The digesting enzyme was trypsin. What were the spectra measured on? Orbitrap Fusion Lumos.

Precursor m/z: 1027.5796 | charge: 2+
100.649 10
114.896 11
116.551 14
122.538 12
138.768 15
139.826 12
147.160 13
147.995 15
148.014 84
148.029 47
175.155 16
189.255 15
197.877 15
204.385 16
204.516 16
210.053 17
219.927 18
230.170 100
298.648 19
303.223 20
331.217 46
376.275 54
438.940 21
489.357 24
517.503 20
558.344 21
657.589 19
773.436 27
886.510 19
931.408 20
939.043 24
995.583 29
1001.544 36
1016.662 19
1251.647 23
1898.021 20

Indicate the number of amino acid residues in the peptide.
It contains 14 residues.

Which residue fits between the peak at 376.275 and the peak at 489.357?
The separation is 113.082, consistent with leucine or isoleucine (L/I) at residue mass 113.084.

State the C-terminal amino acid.
It is lysine (K).

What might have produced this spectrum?
(+229.16)-TINSQLDYSLNSLK(+229.16), 0.99

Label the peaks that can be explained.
[(230.170, "tag ion"), (376.275, "y(1)"), (331.217, "b(1)"), (1001.544, "b(7)"), (773.436, "b(5)"), (489.357, "y(2)"), (1251.647, "b(9)"), (558.344, "b(3)"), (303.223, "a(1)"), (886.510, "b(6)")]

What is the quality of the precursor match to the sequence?
The deviation from the calculated m/z of 1027.5803 is -0.7 ppm.